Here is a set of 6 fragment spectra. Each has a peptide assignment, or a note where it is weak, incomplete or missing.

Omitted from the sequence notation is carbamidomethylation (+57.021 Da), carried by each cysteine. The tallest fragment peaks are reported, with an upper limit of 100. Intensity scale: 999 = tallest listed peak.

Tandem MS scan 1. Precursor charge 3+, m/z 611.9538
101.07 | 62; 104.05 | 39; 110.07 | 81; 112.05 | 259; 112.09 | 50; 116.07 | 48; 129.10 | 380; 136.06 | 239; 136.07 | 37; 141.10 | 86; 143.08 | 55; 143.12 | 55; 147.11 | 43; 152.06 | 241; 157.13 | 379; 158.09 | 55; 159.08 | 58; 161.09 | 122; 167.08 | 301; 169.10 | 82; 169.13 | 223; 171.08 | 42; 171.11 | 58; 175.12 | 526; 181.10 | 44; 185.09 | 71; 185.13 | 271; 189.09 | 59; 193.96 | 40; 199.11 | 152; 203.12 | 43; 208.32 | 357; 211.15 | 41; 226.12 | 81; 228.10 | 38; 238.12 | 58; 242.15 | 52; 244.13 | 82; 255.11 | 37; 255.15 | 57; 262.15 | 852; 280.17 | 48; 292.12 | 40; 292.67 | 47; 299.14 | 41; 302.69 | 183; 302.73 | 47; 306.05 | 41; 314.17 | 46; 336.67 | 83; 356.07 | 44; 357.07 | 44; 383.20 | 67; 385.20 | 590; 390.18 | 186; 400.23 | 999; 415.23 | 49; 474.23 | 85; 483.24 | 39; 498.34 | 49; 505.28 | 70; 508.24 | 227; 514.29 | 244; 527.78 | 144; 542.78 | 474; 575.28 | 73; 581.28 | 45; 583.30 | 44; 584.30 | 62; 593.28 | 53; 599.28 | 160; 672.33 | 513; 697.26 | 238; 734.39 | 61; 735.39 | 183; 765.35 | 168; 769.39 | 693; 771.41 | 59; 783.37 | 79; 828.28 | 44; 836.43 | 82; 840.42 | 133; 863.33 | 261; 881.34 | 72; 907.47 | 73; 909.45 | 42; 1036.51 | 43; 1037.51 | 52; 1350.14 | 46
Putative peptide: KDS[Phospho]TGGAPSIAPPTPDSR
Reliability: likely
Competing matches: KDST[Phospho]GGAPSIAPPTPDSR, long shot
Localization is not certain.
Annotation, assuming the first: 112.09: imm(R-NH3) | 158.09: y1-NH3 | 175.12: y1 | 226.12: b2-H2O | 244.13: b2 | 262.15: y2 | 336.67: y6 2+ | 385.20: y7 2+ | 474.23: y4 | 508.24: internal PPTPD | 575.28: y5 | 599.28: b7-H3PO4 | 672.33: y6 | 697.26: b7 | 769.39: y7 | 783.37: b9-H3PO4 | 840.42: y8 | 863.33: b9-H2O | 881.34: b9

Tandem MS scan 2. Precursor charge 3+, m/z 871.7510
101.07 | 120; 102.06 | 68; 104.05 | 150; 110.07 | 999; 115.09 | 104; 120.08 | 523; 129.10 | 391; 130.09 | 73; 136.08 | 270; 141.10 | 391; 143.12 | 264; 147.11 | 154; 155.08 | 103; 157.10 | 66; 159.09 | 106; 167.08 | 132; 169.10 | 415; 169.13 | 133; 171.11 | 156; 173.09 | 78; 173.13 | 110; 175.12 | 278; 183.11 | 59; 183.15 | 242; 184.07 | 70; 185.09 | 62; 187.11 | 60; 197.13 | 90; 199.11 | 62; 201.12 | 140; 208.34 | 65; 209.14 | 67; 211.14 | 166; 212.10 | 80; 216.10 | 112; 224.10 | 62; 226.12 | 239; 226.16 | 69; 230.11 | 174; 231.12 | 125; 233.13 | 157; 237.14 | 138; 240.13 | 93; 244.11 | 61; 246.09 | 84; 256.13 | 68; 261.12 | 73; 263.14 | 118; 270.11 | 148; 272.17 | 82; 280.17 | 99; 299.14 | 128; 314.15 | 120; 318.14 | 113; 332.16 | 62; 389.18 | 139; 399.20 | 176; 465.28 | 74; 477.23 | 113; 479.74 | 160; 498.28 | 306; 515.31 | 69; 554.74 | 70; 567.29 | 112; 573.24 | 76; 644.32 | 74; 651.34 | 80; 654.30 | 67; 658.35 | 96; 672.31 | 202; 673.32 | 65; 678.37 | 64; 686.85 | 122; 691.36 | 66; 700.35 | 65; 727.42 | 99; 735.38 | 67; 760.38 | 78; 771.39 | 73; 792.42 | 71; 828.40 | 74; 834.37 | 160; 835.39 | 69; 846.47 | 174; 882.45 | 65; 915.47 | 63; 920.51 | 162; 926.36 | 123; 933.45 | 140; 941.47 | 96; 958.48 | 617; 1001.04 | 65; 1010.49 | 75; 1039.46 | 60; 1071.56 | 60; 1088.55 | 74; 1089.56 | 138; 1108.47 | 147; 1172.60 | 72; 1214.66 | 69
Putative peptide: APYGPIKHPGDIGS[Phospho]PIVGSGSFHVGS
Reliability: very likely
Competing matches: n/a
Annotation: 110.07: imm(H) | 120.08: imm(F) | 136.08: imm(Y) | 141.10: a2 | 169.10: b2 | 270.11: internal PGD | 314.15: b3-H2O | 318.14: internal PYG | 332.16: b3 | 389.18: b4 | 399.20: y4 | 567.29: b11 2+ | 672.31: y7-H2O | 686.85: b14-H3PO4 2+ | 727.42: b7 | 735.38: b15-H3PO4 2+ | 834.37: y9 | 846.47: b8-H2O | 933.45: y10

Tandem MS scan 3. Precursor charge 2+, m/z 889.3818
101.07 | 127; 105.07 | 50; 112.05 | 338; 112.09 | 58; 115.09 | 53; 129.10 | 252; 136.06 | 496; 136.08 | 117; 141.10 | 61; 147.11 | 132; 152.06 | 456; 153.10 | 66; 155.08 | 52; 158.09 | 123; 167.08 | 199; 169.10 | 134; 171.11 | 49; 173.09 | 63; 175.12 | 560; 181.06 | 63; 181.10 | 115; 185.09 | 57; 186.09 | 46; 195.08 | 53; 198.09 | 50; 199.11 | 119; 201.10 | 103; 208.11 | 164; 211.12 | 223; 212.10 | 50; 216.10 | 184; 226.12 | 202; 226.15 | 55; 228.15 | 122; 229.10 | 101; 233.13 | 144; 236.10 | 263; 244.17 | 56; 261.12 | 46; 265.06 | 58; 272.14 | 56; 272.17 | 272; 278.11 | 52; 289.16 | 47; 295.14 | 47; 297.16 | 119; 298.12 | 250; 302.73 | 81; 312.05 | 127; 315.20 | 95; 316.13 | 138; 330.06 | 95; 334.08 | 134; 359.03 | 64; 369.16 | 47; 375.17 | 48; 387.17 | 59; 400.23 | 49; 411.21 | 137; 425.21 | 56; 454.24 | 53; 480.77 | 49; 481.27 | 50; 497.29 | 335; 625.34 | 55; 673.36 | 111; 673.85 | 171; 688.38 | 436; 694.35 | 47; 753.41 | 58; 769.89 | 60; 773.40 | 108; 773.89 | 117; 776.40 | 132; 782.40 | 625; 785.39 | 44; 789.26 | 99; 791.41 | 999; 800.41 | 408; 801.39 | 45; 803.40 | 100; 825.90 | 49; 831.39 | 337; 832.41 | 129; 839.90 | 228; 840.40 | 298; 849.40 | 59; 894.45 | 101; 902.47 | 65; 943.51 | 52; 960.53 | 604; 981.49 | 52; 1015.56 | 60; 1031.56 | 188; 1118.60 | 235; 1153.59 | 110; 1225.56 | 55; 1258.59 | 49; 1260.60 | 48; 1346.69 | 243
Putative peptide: ARS[Phospho]NSS[Phospho]LVDTGGAINR
Reliability: toss-up
Competing matches: ARS[Phospho]NS[Phospho]SLVDTGGAINR, long shot
Localization is not certain.
Annotation, assuming the first: 112.09: imm(R-NH3) | 158.09: y1-NH3 | 175.12: y1 | 211.12: b2-NH3 | 228.15: b2 | 272.14: y2-NH3 | 289.16: y2 | 297.16: b3-H3PO4 | 411.21: b4-H3PO4 | 688.38: y7 | 785.39: y8-H2O | 803.40: y8 | 840.40: p-H3PO4 2+ | 902.47: y9 | 1015.56: y10

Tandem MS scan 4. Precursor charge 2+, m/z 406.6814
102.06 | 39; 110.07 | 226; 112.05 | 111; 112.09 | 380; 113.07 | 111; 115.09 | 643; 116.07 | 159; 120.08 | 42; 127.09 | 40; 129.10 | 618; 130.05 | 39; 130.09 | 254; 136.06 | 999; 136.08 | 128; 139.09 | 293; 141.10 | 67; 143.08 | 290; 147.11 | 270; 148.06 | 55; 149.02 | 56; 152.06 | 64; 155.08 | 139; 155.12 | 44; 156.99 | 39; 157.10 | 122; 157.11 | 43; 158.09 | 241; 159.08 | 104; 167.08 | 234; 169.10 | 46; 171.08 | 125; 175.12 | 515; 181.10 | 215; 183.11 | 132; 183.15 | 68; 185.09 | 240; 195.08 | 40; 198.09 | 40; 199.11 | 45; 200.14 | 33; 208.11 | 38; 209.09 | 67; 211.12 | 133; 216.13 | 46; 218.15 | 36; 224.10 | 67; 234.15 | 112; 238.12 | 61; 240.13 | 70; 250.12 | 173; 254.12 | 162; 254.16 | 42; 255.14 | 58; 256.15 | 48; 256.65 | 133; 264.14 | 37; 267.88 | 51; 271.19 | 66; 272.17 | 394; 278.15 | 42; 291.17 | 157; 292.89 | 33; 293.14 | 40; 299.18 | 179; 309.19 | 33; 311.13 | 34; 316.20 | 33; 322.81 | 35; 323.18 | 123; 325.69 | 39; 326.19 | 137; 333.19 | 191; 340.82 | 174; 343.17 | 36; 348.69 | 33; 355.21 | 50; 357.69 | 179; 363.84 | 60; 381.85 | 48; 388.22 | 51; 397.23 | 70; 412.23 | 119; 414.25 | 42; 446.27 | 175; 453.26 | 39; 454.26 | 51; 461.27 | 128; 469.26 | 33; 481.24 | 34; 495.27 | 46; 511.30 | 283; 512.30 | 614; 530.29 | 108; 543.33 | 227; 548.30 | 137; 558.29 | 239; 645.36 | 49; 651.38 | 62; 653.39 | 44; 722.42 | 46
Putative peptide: S[Phospho]PSGLGSK
Reliability: near certain
Competing matches: n/a
Annotation: 129.10: y1-H2O | 130.09: y1-NH3 | 147.11: y1 | 167.08: b2-H3PO4 | 216.13: y2-H2O | 234.15: y2 | 254.12: b3-H3PO4 | 291.17: y3 | 311.13: b4-H3PO4 | 323.18: y7 2+ | 357.69: p-H3PO4 2+ | 461.27: y5 | 481.24: b6-H3PO4 | 530.29: y6-H2O | 548.30: y6 | 645.36: y7

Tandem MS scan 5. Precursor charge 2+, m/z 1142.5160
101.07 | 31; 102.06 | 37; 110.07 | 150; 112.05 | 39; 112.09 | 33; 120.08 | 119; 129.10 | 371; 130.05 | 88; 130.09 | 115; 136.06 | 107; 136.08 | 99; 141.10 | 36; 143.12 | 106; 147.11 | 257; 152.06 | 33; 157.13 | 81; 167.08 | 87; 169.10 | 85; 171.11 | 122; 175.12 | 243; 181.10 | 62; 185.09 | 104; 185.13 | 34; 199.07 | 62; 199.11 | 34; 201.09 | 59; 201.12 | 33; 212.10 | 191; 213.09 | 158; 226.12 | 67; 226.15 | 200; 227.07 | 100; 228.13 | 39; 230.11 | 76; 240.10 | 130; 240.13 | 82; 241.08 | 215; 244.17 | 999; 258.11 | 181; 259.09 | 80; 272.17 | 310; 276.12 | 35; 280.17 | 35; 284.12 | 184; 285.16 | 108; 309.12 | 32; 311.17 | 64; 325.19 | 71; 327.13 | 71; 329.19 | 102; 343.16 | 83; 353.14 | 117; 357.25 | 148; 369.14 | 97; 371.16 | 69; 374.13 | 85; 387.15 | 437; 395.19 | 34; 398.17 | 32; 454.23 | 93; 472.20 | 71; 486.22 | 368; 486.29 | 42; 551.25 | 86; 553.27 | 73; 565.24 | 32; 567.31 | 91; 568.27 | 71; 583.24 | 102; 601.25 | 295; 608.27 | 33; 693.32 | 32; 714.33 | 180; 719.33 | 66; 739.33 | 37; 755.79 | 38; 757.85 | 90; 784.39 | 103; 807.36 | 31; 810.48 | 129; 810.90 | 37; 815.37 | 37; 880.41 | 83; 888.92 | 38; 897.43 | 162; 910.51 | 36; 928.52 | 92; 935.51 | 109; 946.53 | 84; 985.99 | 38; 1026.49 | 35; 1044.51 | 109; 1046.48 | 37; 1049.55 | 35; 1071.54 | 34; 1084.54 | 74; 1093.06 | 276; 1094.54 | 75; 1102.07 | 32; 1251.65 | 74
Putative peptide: GLNPDASLS[Phospho]PSSST[Phospho]PNLEIPK
Reliability: toss-up
Competing matches: GLNPDASLS[Phospho]PSSS[Phospho]TPNLEIPK, long shot; GLNPDAS[Phospho]LSPSSST[Phospho]PNLEIPK, long shot; GLNPDASLS[Phospho]PSS[Phospho]STPNLEIPK, long shot
Localization is not certain.
Annotation, assuming the first: 102.06: imm(E) | 129.10: y1-H2O | 130.09: y1-NH3 | 143.12: a2 | 147.11: y1 | 171.11: b2 | 226.15: y2-H2O | 244.17: y2 | 284.12: internal PDA | 285.16: b3 | 325.19: internal LNP | 327.13: internal NPD | 357.25: y3 | 371.16: internal PDAS | 398.17: internal NPDA | 454.23: internal PNLE | 486.29: y4 | 551.25: b6-NH3 | 567.31: internal PNLEI | 568.27: b6 | 810.48: y7 | 815.37: y14 2+ | 1251.65: y12-H3PO4

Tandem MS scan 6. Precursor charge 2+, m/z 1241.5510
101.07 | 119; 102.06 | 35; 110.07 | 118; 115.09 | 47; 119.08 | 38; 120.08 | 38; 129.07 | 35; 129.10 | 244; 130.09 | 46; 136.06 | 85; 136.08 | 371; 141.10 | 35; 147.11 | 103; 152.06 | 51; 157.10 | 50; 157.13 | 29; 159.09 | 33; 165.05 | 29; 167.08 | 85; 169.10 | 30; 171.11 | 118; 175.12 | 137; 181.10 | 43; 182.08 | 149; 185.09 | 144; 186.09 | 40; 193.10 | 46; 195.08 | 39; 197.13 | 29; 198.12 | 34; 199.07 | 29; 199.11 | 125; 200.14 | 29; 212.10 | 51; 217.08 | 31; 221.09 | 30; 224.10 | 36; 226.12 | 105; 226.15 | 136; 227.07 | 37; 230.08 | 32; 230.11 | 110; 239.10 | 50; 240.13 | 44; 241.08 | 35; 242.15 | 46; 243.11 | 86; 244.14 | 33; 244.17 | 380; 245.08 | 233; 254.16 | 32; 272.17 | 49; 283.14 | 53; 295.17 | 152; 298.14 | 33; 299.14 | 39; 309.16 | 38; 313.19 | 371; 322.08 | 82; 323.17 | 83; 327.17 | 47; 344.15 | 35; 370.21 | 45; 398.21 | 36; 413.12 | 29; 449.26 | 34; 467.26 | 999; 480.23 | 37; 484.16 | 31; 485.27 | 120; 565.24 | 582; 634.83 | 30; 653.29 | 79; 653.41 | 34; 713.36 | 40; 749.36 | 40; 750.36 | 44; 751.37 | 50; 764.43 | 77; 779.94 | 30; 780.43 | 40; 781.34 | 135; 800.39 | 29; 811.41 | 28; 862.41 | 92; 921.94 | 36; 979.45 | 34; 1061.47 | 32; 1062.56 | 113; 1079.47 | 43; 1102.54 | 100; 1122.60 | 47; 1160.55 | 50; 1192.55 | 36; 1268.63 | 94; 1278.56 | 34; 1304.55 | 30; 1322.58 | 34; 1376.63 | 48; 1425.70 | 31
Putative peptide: EDVPTPSLACHDPSNPSIPGS[Phospho]PK
Reliability: very likely
Competing matches: n/a
Annotation: 102.06: a1 | 110.07: imm(H) | 129.10: y1-H2O | 130.09: y1-NH3 | 147.11: y1 | 157.10: internal PS-CO | 167.08: internal PS-H2O | 171.11: internal PT-CO | 181.10: internal PT-H2O | 185.09: internal PS | 197.13: internal VP | 199.11: internal PT | 212.10: internal NP | 217.08: a2 | 226.15: y2-H2O | 227.07: b2-H2O | 244.17: y2 | 245.08: b2 | 299.14: internal PSN | 313.19: y3-H3PO4 | 322.08: internal PGS[Phospho] | 344.15: b3 | 370.21: y4-H3PO4 | 467.26: y5-H3PO4 | 484.16: internal ACHD | 565.24: y5 | 764.43: y8-H3PO4 | 862.41: y8 | 921.94: y18-H3PO4 2+ | 1061.47: y20-NH3 2+ | 1062.56: y11-H3PO4 | 1304.55: b12-H2O | 1322.58: b12

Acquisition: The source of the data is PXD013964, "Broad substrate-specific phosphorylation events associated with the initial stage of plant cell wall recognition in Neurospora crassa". The sample originates from Neurospora crassa. Proteolysis was carried out with trypsin. MS used: Q Exactive.